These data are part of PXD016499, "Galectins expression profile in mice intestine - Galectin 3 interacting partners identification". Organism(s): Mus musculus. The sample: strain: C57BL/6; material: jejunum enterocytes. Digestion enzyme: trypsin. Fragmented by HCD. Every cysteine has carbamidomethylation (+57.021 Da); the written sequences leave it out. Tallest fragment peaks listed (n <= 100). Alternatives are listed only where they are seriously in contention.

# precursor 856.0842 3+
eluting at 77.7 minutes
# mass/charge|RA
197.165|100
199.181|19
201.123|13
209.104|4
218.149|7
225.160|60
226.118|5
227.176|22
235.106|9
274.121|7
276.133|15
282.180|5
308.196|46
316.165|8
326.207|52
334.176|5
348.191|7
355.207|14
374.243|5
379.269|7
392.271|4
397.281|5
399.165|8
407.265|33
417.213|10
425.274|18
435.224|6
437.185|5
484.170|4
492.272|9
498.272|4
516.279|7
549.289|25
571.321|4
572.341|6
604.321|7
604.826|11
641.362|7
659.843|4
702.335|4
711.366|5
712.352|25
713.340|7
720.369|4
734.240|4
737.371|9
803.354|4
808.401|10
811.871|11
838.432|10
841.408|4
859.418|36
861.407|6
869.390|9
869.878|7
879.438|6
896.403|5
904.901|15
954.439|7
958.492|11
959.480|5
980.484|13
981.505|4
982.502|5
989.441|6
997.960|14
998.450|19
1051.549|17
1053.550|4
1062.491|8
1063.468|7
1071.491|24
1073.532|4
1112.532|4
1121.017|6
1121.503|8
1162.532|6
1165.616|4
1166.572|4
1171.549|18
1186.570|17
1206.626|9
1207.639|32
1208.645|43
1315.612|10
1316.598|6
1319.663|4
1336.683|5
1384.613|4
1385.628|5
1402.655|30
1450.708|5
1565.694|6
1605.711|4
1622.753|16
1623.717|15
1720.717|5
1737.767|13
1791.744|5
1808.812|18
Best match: [Delta:H(2)C(2)]-VVTVFSVADGYSENNVFYGHHAK
Match confidence: 85%
Modifications: an acetaldehyde adduct on the N-terminus
Calculated mass: 2565.2288 Da
Mass error: +0.8 ppm
Matched intensity: 63%
Backbone bonds with an ion: 19 of 22
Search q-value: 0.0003
Observed mass: 2565.231 Da
Order not fixed by the main ion series: V1-V2, A22-K23
Marked peaks:
m/z 218.149: y2
m/z 355.207: y3
m/z 492.272: y4
m/z 549.289: y5
m/z 712.352: y6
m/z 859.418: y7
m/z 958.492: y8
m/z 1186.570: y10
m/z 1315.612: y11
m/z 1402.655: y12
m/z 1565.694: y13
m/z 1622.753: y14
m/z 811.871: y14(2+)
m/z 1737.767: y15
m/z 869.390: y15(2+)
m/z 1808.812: y16
m/z 904.901: y16(2+)
m/z 954.439: y17(2+)
m/z 997.960: y18(2+)
m/z 1071.491: y19(2+)
m/z 1121.017: y20(2+)
m/z 1171.549: y21(2+)
m/z 225.160: b2
m/z 326.207: b3
m/z 425.274: b4
m/z 572.341: b5
m/z 201.123: y2-17
m/z 1384.613: y12-18
m/z 1385.628: y12-17
m/z 1605.711: y14-17
m/z 803.354: y14-17(2+)
m/z 1720.717: y15-17
m/z 1791.744: y16-17
m/z 896.403: y16-17(2+)
m/z 989.441: y18-17(2+)
m/z 1062.491: y19-18(2+)
m/z 1162.532: y21-18(2+)
m/z 308.196: b3-18
m/z 407.265: b4-18
m/z 641.362: b6-18
m/z 197.165: a2
m/z 397.281: a4
m/z 209.104: internal HA
m/z 235.106: internal FS
m/z 316.165: internal VFS-18
m/z 334.176: internal VFS
m/z 348.191: internal TVF
m/z 435.224: internal TVFS